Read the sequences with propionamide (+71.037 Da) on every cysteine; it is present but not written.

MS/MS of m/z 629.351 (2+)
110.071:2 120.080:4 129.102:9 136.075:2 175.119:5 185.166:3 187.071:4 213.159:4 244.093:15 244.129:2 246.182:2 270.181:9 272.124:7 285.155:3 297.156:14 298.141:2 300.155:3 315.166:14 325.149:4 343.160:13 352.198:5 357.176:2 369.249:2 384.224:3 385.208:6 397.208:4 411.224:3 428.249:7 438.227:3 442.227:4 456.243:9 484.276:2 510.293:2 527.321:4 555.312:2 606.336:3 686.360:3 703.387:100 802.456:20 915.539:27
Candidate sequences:
1) ADGVLVPGGFGIR [very high]
Modified residues: none
Chemical formula: C57H92N16O16
Monoisotopic mass: 1256.6877 Da
Explained intensity: 81%
Backbone bonds with an ion: 7 of 12
Protein match: CTP synthase 2 (CTPS2, Q1RMS2)
Residues: 364-376
Precursor neutral mass: 1256.687 Da
Residues whose order the peaks leave open: A1-D2, G8-I12
Ions assigned: 120.080 [Imm-F]; 175.119 [y1]; 185.166 [internal-VL-CO]; 187.071 [b2]; 213.159 [internal-VL]; 244.093 [b3]; 270.181 [internal-GVL]; 272.124 [internal-DGV]; 315.166 [a4]; 325.149 [b4-H2O]; 343.160 [b4]; 352.198 [y7++]; 369.249 [internal-GVLV]; 385.208 [internal-DGVL]; 428.249 [a5]; 456.243 [b5]; 527.321 [a6]; 555.312 [b6]; 606.336 [y6]; 686.360 [y7-NH3]; 703.387 [y7]; 802.456 [y8]; 915.539 [y9]

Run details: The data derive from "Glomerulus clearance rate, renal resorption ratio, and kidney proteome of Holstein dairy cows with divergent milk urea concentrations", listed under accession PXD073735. The sample under study is from Bos taurus. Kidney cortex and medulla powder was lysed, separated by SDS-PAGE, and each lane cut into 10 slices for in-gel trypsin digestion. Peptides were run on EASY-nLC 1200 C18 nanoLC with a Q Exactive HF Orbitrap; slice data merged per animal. Recorded for this sample: strain: German Holstein; material: kidney cortex and medulla; medium: total mixed ration, 15% crude protein. The digesting enzyme was trypsin. The experiment used Q Exactive HF as its mass spectrometer.